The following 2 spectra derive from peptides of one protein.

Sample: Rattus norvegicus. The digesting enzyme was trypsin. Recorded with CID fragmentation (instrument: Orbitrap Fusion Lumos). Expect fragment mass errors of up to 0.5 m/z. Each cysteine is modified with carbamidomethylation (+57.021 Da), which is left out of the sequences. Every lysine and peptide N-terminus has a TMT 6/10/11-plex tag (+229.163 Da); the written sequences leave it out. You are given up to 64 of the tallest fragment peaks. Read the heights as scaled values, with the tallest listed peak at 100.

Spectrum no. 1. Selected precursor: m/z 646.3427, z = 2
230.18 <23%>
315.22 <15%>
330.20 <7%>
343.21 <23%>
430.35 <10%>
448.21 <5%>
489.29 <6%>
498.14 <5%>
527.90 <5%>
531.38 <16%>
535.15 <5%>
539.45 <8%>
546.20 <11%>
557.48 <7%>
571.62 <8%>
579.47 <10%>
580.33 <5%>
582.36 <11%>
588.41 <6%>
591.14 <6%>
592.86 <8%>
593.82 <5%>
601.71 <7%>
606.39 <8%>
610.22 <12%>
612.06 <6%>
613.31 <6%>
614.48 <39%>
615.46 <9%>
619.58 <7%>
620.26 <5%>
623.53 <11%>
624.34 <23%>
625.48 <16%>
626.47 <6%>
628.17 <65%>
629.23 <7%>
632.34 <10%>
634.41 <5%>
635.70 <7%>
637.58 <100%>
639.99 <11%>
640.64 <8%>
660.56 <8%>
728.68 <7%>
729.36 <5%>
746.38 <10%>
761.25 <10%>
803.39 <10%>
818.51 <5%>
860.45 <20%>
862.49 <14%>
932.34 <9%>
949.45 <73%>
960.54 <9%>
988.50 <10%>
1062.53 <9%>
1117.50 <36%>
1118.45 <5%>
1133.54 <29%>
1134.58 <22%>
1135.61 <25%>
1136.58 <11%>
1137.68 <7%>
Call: ISTTNGGQER, confident, 99%
Labelled peaks: a1 (315.22) | b1 (343.21) | b2 (430.35) | y4 (489.29) | b3 (531.38) | y5 (546.20) | b4-18 (614.48) | b4-18 M+1 (615.46) | b4 (632.34) | prec-18^2+ (637.58) | b5-17 (729.36) | b5 (746.38) | y7 (761.25) | b6 (803.39) | b7 (860.45) | y8 (862.49) | y9-17 (932.34) | y9 (949.45) | a8 (960.54) | b8 (988.50) | b9 (1117.50) | b9 M+1 (1118.45)

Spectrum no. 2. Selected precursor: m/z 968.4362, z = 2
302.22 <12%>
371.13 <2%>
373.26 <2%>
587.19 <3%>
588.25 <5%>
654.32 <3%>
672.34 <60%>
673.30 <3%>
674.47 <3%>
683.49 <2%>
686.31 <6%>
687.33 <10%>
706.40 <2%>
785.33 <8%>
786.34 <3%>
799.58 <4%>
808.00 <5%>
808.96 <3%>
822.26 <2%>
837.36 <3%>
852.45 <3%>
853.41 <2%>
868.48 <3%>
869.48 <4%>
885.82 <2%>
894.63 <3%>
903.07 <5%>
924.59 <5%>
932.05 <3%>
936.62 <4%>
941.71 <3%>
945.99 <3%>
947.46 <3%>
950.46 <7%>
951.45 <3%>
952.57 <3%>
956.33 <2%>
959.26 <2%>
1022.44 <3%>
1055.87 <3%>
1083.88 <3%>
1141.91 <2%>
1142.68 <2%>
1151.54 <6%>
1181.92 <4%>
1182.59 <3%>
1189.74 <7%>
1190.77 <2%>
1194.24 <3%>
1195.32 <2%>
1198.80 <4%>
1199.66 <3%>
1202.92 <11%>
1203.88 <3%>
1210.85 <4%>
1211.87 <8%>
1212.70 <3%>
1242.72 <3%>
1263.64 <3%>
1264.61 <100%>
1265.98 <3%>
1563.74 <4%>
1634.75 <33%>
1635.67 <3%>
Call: TMDEMGQEIPSDAPW, confident, 99%
Labelled peaks: y2 (302.22) | y3 (373.26) | y6-18 (654.32) | y6 (672.34) | y6 M+1 (673.30) | b4 (706.40) | y7 (785.33) | y7 M+1 (786.34) | b5 (837.36) | b7 (1022.44) | b8 (1151.54) | b9 (1264.61) | b12 (1563.74) | b13 (1634.75) | b13 M+1 (1635.67)

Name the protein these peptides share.
Amine oxidase [flavin-containing] B (Maob, P19643).

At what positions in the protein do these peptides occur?
TMDEMGQEIPSDAPW (121-135), ISTTNGGQER (199-208).

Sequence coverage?
They account for 25 of the protein's 520 residues (5%).